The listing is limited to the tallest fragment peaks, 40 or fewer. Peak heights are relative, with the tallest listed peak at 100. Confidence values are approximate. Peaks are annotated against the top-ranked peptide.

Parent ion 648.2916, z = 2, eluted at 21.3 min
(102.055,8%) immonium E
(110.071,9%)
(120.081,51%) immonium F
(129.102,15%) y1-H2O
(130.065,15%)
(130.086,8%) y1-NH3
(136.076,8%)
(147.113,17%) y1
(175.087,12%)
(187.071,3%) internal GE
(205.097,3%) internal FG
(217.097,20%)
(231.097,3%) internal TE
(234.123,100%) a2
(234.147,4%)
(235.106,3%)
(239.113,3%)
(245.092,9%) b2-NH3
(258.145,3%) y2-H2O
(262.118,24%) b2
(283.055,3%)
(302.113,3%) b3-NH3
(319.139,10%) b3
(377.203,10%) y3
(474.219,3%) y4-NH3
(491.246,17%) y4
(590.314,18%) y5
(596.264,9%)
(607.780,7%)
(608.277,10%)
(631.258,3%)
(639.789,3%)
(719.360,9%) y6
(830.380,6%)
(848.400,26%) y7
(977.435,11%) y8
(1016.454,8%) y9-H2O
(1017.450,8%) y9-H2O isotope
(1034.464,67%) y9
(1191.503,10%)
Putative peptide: NFGEEEVNTEK
Match confidence: 99%
Mods: none; Elemental formula: C54H82N14O23; Calculated mass: 1294.5677 Da; Precursor error: +0.7 ppm; Bonds covered: 8 of 10; Measured neutral mass: 1294.569 Da; Order not shown by the fragments: N1-F2, T9-E10

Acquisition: Taxonomy: Homo sapiens. Sample details: method: Q Exactive, LC-MS/MS. Peptides were fragmented with HCD.